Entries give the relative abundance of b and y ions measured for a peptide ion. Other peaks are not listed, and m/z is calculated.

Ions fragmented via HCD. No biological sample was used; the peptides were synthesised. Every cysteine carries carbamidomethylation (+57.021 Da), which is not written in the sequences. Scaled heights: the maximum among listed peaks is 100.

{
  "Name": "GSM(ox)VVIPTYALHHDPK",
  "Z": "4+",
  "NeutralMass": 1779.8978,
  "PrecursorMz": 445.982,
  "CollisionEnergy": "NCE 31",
  "peaks": [[145.061,2.00,"b2"],[147.113,14.00,"y1"],[244.166,100.00,"y2"],[292.096,23.00,"b3"],[359.193,2.00,"y3"],[391.165,34.01,"b4"],[490.233,29.00,"b5"],[490.751,2.00,"y8++"],[496.251,5.00,"y4"],[541.275,3.00,"y9++"],[589.801,13.00,"y10++"],[603.317,3.00,"b6"],[633.310,5.00,"y5"],[746.394,4.00,"y6"],[817.432,4.00,"y7"],[980.495,6.00,"y8"],[1081.542,3.00,"y9"]]
}

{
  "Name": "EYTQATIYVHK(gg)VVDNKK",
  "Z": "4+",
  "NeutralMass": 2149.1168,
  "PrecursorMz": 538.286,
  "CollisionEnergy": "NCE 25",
  "peaks": [[147.113,10.00,"y1"],[293.113,7.00,"b2"],[389.251,8.00,"y3"],[448.586,10.00,"y10+++"],[486.281,12.00,"y11+++"],[504.278,7.00,"y4"],[519.963,15.00,"y12+++"],[541.309,12.00,"y8++"],[543.642,29.00,"y13+++"],[586.328,5.00,"y14+++"],[590.844,21.00,"y9++"],[603.346,9.00,"y5"],[620.011,15.00,"y15+++"],[672.375,100.00,"y10++"],[674.365,9.00,"y16+++"],[728.917,37.99,"y11++"],[779.441,21.00,"y12++"],[814.960,35.01,"y13++"]]
}

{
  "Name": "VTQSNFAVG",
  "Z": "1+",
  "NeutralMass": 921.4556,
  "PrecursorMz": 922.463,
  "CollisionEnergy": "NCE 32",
  "peaks": [[175.108,11.60,"y2"],[201.123,57.96,"b2"],[329.182,30.44,"b3"],[416.214,42.04,"b4"],[530.257,65.23,"b5"],[677.325,100.00,"b6"],[748.362,57.96,"b7"],[847.431,11.60,"b8"]]
}